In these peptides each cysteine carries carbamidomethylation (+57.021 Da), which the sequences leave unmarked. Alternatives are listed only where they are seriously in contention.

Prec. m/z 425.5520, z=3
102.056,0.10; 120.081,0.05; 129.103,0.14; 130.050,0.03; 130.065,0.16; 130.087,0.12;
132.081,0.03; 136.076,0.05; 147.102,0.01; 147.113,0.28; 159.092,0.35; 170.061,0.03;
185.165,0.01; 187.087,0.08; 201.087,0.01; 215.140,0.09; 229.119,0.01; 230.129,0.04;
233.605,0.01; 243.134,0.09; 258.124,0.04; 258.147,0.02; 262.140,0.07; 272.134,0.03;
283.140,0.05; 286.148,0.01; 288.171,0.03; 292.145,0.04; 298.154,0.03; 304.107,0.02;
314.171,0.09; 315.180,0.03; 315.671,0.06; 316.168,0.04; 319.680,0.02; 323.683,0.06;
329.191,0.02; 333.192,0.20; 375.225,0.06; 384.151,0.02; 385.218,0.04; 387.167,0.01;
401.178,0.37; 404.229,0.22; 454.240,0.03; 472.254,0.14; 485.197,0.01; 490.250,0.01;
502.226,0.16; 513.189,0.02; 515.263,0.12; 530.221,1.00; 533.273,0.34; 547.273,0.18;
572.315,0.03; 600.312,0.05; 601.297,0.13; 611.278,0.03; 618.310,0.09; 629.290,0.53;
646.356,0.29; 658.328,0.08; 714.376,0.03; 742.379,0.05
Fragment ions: y1 +K (147.113); y2 +W (333.192); y3 +A (404.229); y4 +E (533.273); y5 +L (646.356); y5^2 (323.683); b2 +RE (286.148); b3 +N[+0.9840] (401.178); b4 +E (530.221); b5 +V (629.290); b6 +L (742.379); y1-18 (129.103); y1-17 (130.087); y2-18 (315.180); y2-17 (316.168); y4-18 (515.263); b3-17 (384.151); b4-17 (513.189); b5-18 (611.278); a4 (502.226); a5 (601.297); a6 (714.376); internal EA (201.087); internal LE-28 (215.140); internal EV (229.119); internal AW-28 (230.129); internal LE (243.134); internal AW (258.124); internal LEA (314.171); internal EAW (387.167); imm. E (102.056); imm. W (159.092)
Candidates, best first: {"REN[+0.9840]EVLEAWK": 0.99}
Mods: deamidation on N3 | Formula: C56H87N15O19 | Precursor error: +3.1 ppm | Share of listed intensity explained: 76% | Bonds covered: 8 of 9 | Protein: Spectrin beta chain, non-erythrocytic 1 (SPTBN1, Q01082) | Neutral mass: 1273.634 Da | Residues the ladder does not order: R1-E2

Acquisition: The sample analysed here came from Homo sapiens. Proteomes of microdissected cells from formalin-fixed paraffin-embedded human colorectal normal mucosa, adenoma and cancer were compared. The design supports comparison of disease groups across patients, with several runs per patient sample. Experimental condition: material: colorectal tissue, microdissected cells (FFPE); clinical group: adenoma. Protease: trypsin. Frag. method: HCD.